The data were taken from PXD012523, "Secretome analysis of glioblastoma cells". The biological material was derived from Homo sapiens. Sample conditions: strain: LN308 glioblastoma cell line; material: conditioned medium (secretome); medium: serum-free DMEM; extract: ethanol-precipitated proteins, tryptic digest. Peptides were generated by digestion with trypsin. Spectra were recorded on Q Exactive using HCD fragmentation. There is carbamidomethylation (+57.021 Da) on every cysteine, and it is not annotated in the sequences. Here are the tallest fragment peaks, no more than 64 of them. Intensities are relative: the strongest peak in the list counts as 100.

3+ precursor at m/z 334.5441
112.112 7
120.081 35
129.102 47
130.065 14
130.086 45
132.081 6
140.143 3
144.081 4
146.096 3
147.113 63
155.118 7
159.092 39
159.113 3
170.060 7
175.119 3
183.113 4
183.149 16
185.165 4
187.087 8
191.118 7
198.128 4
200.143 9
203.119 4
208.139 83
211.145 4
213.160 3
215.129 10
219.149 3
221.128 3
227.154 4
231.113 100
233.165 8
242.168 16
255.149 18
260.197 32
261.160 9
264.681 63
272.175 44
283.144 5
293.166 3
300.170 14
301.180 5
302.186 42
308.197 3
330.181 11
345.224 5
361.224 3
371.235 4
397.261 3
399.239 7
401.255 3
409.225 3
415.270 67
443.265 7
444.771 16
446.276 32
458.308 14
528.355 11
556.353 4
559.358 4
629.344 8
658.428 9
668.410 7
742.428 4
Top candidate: no peptide assigned